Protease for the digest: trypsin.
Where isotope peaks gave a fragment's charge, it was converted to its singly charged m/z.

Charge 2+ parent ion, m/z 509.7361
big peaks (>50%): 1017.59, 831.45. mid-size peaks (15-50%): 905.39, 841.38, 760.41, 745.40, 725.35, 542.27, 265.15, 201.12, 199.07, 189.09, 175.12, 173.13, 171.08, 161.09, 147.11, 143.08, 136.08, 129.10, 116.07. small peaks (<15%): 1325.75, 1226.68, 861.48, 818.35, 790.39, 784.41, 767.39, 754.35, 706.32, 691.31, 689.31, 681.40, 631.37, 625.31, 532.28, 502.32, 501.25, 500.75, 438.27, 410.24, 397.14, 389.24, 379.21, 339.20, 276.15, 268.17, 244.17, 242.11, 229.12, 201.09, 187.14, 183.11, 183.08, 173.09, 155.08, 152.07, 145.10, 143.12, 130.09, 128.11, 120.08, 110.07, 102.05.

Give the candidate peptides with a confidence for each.
LSEM[+15.9949]YGFR
Est. probability: 0.99
Lower-ranked matches: -

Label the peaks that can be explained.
{"175.12": "y1", "379.21": "y3", "542.27": "y4", "689.31": "y5", "818.35": "y6", "905.39": "y7", "201.12": "b2", "625.31": "y5-CH4SO", "754.35": "y6-CH4SO", "841.38": "y7-CH4SO", "183.11": "b2-H2O", "173.13": "a2", "102.05": "immonium E", "120.08": "immonium F", "136.08": "immonium Y"}

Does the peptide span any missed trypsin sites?
No missed sites.

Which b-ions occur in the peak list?
b2.

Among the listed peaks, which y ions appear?
y1, y3, y4, y5, y6 and y7.

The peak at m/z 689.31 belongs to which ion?
The peak at m/z 689.31 comes from y5, that is, the last 5 residues (MYGFR), charge 1+.